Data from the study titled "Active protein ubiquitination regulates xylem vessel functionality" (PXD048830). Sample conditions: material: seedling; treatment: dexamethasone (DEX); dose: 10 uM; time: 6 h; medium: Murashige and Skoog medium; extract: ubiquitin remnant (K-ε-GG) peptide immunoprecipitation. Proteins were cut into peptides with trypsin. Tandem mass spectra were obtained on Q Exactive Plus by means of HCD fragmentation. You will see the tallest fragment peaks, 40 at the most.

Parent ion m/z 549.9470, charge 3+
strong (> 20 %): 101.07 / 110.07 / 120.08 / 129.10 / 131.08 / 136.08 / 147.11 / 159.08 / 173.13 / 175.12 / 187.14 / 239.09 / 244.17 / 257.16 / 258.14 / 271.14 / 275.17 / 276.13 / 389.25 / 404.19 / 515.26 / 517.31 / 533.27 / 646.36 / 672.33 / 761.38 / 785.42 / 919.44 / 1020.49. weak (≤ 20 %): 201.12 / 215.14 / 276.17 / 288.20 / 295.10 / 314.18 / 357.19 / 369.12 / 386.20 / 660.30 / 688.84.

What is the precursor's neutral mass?
1646.819 Da, the result of (m/z minus 1.00728) times 3.

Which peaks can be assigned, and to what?
175.12 y1 +R; 276.17 y2 +T; 389.25 y3 +L; 517.31 y5 +GA; 646.36 y6 +E; 761.38 y7 +D; 919.44 y9 +GT; 1020.49 y10 +T; 688.84 y12(2+) +NK[+114.0429]; 159.08 b2 +SA; 386.20 b4 +IN; 131.08 a2; 244.17 a3

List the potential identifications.
SAINK[+114.0429]TGTDEGALTR
ID confidence: firm, 99%

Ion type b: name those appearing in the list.
b2 and b4.

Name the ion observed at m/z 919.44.
The peak at m/z 919.44 belongs to y9, i.e. the last 9 residues (GTDEGALTR), charge 1+.